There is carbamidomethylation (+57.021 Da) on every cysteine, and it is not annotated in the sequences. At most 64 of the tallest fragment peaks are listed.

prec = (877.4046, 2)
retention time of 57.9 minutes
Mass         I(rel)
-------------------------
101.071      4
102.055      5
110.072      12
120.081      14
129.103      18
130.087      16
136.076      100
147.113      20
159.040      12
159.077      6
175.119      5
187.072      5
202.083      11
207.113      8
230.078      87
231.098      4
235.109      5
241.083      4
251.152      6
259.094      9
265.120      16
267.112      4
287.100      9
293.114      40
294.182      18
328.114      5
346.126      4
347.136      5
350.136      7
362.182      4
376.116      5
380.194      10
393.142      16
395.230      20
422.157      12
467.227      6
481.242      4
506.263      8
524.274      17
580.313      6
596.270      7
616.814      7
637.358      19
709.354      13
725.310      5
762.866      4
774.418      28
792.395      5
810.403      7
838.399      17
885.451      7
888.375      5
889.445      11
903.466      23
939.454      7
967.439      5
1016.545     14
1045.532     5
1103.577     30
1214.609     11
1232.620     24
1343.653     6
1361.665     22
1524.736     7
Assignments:
m/z 102.055: imm E
m/z 110.072: imm H
m/z 120.081: imm F
m/z 129.103: y1-H2O
m/z 130.087: y1-NH3
m/z 136.076: imm Y
m/z 147.113: y1
m/z 159.040: b1
m/z 202.083: a2
m/z 207.113: internal AY-CO
m/z 230.078: b2
m/z 231.098: internal ET
m/z 235.109: internal AY
m/z 241.083: internal EE-H2O
m/z 251.152: internal HL
m/z 259.094: internal EE
m/z 265.120: internal YE-CO
m/z 267.112: internal EH
m/z 293.114: internal YE
m/z 294.182: y2
m/z 328.114: internal EES-H2O
m/z 346.126: internal EES
m/z 362.182: internal LEH-H2O
m/z 376.116: b3-NH3
m/z 380.194: internal LEH
m/z 393.142: b3
m/z 395.230: y3
m/z 422.157: internal YEE
m/z 467.227: internal SLEH
m/z 481.242: internal HLET
m/z 506.263: y4-H2O
m/z 524.274: y4
m/z 616.814: y10^2+
m/z 637.358: y5
m/z 762.866: y12^2+
m/z 774.418: y6
m/z 885.451: y7-H2O
m/z 903.466: y7
m/z 1016.545: y8
m/z 1103.577: y9
m/z 1214.609: y10-H2O
m/z 1232.620: y10
m/z 1343.653: y11-H2O
m/z 1361.665: y11
m/z 1524.736: y12
Shortlist:
1) [+43.0058]-N[+0.9840]AYEESLEHLETFK [firm]
Monoisotopic mass: 1752.7843 Da | Precursor mass error: +5.9 ppm | Backbone bonds with an ion: 13 of 13 | Order not shown by the fragments: none

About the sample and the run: The sample under study is from Homo sapiens. Conditions of this sample: clinical group: histologically normal; time: adult; material: heart; extract: basic reversed-phase peptide fractionation; method: basic reversed-phase fractionation, LTQ Orbitrap Velos; fraction: 26. Digestion: trypsin. Peptides were fragmented with HCD.